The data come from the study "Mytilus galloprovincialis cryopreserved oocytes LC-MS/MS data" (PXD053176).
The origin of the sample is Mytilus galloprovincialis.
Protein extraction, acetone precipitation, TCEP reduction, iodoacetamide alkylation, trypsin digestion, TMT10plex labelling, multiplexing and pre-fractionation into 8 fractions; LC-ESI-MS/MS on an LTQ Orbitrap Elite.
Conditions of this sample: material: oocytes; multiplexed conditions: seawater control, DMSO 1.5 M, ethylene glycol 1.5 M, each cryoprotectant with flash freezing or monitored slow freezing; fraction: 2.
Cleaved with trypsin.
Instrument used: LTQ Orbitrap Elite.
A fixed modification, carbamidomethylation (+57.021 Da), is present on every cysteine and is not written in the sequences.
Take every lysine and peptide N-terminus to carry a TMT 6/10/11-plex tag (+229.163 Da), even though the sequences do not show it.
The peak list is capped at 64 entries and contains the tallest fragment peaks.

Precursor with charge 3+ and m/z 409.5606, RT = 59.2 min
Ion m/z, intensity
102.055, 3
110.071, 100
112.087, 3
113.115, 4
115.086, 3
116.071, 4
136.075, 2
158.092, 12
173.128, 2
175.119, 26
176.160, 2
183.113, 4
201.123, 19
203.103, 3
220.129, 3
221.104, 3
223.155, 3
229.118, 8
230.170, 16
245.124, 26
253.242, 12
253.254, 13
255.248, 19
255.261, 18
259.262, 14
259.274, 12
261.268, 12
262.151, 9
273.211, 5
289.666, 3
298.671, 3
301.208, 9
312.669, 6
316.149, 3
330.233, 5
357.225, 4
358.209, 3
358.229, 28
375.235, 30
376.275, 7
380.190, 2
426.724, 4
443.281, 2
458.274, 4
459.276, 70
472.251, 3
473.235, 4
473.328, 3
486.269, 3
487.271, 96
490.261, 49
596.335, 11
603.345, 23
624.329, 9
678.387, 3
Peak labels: 175.12 [y1 +R]; 262.15 [y2 +S]; 375.24 [y3 +I]; 490.26 [y4 +D]; 603.35 [y5 +I]; 301.21 [b1 +A]; 358.23 [b2 +G]; 487.27 [b3 +E]; 624.33 [b4 +H]; 312.67 [b4 2+]; 426.72 [b6 2+ +ID]; 158.09 [y1-NH3]; 245.12 [y2-NH3]; 357.23 [y3-H2O]; 358.21 [y3-NH3]; 472.25 [y4-H2O]; 473.24 [y4-NH3]; 273.21 [a1]; 330.23 [a2]; 459.28 [a3]; 596.34 [a4]; 173.13 [int(IS-CO)]; 183.11 [int(IS-H2O)]; 201.12 [int(IS)]; 229.12 [int(ID)]; 316.15 [int(DIS)]; 380.19 [int(EHI)]; 102.06 [E immonium]; 110.07 [H immonium]; 112.09 [R-NH3 immonium]; 230.17 [intact tag]
Interpretation: AGEHIDISR
Certainty: secure, 99%
Mods: only the fixed ones | Chemical formula: C49[13C]4H88N15[15N]O17 | Precursor error: -1.5 ppm | Matched intensity: 79% | Backbone bonds with an ion: 8 of 8 | Neutral mass: 1225.660 Da